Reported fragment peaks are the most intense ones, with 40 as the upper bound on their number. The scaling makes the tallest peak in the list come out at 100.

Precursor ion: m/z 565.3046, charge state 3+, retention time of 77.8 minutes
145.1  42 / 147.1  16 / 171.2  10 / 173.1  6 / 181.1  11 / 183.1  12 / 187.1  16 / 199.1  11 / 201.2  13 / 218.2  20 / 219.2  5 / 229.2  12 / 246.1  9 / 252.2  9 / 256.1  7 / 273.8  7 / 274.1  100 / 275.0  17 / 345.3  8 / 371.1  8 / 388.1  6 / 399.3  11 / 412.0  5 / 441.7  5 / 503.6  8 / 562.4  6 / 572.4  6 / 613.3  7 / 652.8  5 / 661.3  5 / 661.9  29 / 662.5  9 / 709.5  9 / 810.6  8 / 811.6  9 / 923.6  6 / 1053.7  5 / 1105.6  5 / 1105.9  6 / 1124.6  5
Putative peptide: SGEVPTAELTHAIAVAK
Confidence: 99%
Runners-up: none
Formula: C74H124N20O25
Monoisotopic mass: 1692.9046 Da
Taxon: Prymnesium parvum
Interpreted peaks:
- 145.1: b2
- 147.1: y1
- 187.1: b4^2
- 201.2: y2-17
- 218.2: y2
- 246.1: a3
- 256.1: b3-18
- 274.1: b3
- 345.3: a4
- 562.4: y11^2
- 572.4: y6
- 613.3: y12^2
- 661.3: y13^2
- 709.5: y7
- 810.6: y8
- 923.6: y9

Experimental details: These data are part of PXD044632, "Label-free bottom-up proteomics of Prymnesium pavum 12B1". Organism of origin: Prymnesium parvum. The sample: strain: 12B1; material: lyophilized cell pellet; extract: tryptic peptides (urea/SDS lysate). The peptides result from digestion with trypsin. Run on Orbitrap Fusion, fragmented with HCD. Expect fragment mass errors of up to 0.5 m/z.